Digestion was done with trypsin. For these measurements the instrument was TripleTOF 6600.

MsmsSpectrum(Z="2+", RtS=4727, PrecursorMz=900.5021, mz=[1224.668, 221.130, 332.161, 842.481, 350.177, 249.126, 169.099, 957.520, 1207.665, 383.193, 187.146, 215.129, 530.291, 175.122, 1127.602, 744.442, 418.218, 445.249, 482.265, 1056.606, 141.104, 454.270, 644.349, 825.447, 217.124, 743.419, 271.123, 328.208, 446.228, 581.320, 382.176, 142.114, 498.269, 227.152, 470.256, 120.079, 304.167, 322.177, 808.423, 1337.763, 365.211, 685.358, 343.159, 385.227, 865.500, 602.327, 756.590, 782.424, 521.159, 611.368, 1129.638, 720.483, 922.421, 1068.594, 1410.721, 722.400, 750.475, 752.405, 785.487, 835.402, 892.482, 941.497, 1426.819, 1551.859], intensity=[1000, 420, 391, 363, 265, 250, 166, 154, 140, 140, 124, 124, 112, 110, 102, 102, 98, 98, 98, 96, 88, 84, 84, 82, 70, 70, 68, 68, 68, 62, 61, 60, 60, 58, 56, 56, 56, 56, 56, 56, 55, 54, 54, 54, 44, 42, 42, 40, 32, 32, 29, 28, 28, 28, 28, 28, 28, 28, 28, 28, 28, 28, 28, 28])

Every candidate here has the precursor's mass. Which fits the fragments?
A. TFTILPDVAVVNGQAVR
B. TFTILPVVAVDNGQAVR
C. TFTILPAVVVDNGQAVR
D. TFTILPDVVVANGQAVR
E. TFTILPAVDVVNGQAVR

TFTILPAVDVVNGQAVR, labeled E. Per candidate, the matched b and y ions number 10 for A, 8 for B, 10 for C, 8 for D and 12 for E.

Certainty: 99%
Matched peaks:
* 175.12 = y1
* 644.35 = y6
* 743.42 = y7
* 842.48 = y8
* 957.52 = y9
* 1056.61 = y10
* 1127.60 = y11
* 1224.67 = y12
* 1337.76 = y13
* 1551.86 = y15
* 249.13 = b2
* 350.18 = b3
* 744.44 = b7
* 825.45 = y8-NH3
* 470.26 = y9-H2O++
* 1207.67 = y12-NH3
* 332.16 = b3-H2O
* 445.25 = b4-H2O
* 221.13 = a2
* 322.18 = a3
* 141.10 = PA-CO internal
* 169.10 = PA internal
* 383.19 = PAVD internal
* 482.27 = PAVDV internal
* 120.08 = immonium F